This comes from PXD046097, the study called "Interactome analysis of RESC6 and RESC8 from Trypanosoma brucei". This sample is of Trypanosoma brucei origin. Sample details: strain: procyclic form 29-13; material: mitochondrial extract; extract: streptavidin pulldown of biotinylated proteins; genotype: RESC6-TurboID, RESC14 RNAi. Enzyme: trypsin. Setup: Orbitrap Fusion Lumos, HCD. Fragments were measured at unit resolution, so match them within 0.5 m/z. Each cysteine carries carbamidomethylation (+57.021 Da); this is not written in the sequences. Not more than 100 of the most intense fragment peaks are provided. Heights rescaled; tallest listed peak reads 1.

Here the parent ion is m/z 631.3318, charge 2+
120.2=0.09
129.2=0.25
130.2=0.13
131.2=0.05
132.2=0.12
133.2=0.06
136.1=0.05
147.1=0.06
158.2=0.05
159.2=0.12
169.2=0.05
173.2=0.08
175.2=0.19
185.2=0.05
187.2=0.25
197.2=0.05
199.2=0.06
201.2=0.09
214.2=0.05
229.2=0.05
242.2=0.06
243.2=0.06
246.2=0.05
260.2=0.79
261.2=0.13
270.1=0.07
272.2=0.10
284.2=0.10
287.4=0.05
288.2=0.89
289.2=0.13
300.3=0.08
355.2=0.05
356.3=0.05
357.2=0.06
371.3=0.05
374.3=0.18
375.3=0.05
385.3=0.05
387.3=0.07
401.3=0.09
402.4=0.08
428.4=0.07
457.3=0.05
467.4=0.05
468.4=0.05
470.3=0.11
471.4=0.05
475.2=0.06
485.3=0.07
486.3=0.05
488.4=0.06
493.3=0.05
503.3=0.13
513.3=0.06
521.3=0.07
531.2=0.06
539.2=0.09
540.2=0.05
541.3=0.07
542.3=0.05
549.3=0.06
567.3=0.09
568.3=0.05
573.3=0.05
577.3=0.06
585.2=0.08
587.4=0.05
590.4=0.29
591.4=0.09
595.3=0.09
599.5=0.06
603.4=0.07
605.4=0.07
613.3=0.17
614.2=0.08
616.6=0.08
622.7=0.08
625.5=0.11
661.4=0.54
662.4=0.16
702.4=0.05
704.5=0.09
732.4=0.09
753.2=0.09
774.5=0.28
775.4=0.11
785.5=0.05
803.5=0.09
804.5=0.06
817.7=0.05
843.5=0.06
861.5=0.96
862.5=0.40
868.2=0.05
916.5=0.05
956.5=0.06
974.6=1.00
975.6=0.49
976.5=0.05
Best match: TWLSLASEGAAR
Chance of being right: 0.99
Modified residues: none
Precursor error: +2.2 ppm
Intensity explained: 59%
Bond coverage: 9 of 11
Protein match: NADH dehydrogenase (Tb10.6k15.0960, Q38A31)
Location: 443-454
Organism: Trypanosoma brucei
Assignments: 158.2 y1-NH3, 159.2 immonium W, 175.2 y1, 229.2 y2-NH3, 246.2 y2, 260.2 a2, 270.1 b2-H2O, 288.2 b2, 300.3 y3-NH3, 356.3 y4-H2O, 357.2 y4-NH3, 374.3 y4, 375.3 y4 13C, 401.3 b3, 470.3 b4-H2O, 485.3 y5-H2O, 488.4 b4, 503.3 y5, 590.4 y6, 591.4 y6 13C, 661.4 y7, 662.4 y7 13C, 774.5 y8, 775.4 y8 13C, 843.5 y9-H2O, 861.5 y9, 862.5 y9 13C, 956.5 y10-H2O, 974.6 y10, 975.6 y10 13C